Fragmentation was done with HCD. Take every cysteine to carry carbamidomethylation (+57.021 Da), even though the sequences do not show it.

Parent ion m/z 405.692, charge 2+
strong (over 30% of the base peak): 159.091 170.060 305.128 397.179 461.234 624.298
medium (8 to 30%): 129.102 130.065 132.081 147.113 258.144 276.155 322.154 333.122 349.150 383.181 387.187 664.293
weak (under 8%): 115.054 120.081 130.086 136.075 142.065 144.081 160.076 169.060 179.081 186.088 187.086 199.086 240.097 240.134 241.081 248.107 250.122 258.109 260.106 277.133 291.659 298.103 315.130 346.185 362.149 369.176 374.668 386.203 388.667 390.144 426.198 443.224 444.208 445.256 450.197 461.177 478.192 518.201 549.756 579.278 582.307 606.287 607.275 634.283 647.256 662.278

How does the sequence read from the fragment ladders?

Precursor m/z 405.692 at 2+ works out to 809.369 Da neutral mass.

With water plus a proton (19.018) as the starting point, the y ladder from the C-terminus reads:
y1 147.113: +128.095 = K
y2 276.155: +129.042 = E
y4 461.234: +185.079 = maybe A + N, or G + Q; order not shown
y5 624.298: +163.064 = Y
End of the y ladder to MH+: 186.08 = W

These singly charged ions give only part of the sequence: WY[gap 185.079]EK.

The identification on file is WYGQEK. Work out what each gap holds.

GQ accounts for the 185.079 gap (calc. 185.080).
The peptide's calculated mass is 809.371 Da.

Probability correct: 98%
Assigned peaks: 129.102 -> y1-18, 130.086 -> y1-17, 136.075 -> imm Y, 147.113 -> y1, 159.091 -> imm W, 186.088 -> internal-GQ, 240.097 -> internal-QE-18, 258.109 -> internal-QE, 258.144 -> y2-18, 276.155 -> y2, 315.130 -> internal-GQE, 322.154 -> a2, 349.150 -> internal-YGQ, 386.203 -> y3-18, 387.187 -> y3-17, 397.179 -> p-17^2+, 443.224 -> y4-18, 444.208 -> y4-17, 461.234 -> y4, 478.192 -> internal-YGQE, 518.201 -> b4-17, 606.287 -> y5-18, 607.275 -> y5-17, 624.298 -> y5, 647.256 -> b5-17